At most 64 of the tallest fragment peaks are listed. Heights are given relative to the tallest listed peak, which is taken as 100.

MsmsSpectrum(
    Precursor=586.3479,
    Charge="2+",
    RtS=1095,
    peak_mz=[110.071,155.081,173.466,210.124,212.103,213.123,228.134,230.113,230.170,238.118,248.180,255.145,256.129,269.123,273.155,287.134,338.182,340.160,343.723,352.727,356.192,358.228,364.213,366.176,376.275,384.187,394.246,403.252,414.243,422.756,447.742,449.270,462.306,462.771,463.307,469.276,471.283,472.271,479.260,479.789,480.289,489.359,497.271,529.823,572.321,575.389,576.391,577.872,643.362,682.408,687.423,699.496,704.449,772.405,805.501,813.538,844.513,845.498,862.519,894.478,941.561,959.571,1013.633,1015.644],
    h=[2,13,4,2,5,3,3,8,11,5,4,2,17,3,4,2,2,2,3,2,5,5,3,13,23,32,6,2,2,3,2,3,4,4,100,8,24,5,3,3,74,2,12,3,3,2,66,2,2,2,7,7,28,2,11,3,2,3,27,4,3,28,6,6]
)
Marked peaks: {"PG internal": 155.081, "TQ-H2O internal": 212.103, "b2": 213.123, "TQ internal": 230.113, "whole tag": 230.170, "PGT-H2O internal": 238.118, "PGT internal": 256.129, "GTQ-H2O internal": 269.123, "GTQ internal": 287.134, "y4-H2O²⁺": 343.723, "y4²⁺": 352.727, "y1": 376.275, "PGTQ internal": 384.187, "y5-H2O²⁺": 394.246, "y5²⁺": 403.252, "y6-H2O²⁺": 422.756, "y2": 463.307, "y7-H2O²⁺": 471.283, "y7²⁺": 480.289, "PGTQI internal": 497.271, "y8²⁺": 529.823, "y3": 576.391, "y4-NH3": 687.423, "y4": 704.449, "y5": 805.501, "y6-H2O": 844.513, "y6-NH3": 845.498, "y6": 862.519, "y7-H2O": 941.561, "y7": 959.571}
Best match: (ac)-AVPGTQISK(tmt) [almost certain]
Modified residues: acetylation on the N-terminus and a TMT 6/10/11-plex tag on K9
Chemical formula: C49[13C]4H91N12[15N]O16
Mass error: +0.1 ppm
Explained intensity: 81%
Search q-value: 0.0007
Protein's organism: Chaetomium thermophilum
Measured neutral mass: 1170.681 Da

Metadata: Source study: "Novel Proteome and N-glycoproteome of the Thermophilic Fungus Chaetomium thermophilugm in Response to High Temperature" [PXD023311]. Taxonomy: Thermochaetoides thermophila. Conditions of this sample: strain: CGMCC 3.17990; material: mycelium; medium: CCM medium; time: 3 days growth; temperature: 30, 50 and 55 °C mixed in one TMT set; fraction: 3. The digest was prepared with trypsin. Instrument used: Q Exactive Plus. Fragmentation used: HCD.